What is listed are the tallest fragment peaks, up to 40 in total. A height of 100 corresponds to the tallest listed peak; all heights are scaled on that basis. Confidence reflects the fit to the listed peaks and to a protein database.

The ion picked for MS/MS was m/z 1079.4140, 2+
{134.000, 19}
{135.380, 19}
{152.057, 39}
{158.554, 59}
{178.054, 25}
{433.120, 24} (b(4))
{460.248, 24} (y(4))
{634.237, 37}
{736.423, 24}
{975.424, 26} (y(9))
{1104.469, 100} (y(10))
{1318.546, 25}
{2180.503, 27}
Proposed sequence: DDDSYDEDVEDDEGVGEVR (0.60); or something else (0.40)
Precursor neutral mass: 2156.813 Da

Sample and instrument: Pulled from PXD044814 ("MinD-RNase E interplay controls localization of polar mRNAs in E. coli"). The biological source of the sample is Escherichia coli. Sample conditions: strain: chi1488 (minicell-producing); material: minicells (cell poles); extract: anti-GFP pull-down of MS2-GFP-bound RNA, on-bead tryptic digest. The proteins underwent trypsin digestion. Measurements were performed with Q Exactive Plus as the instrument. Processing: isotope clusters collapsed and converted to charge 1; other peaks left as measured.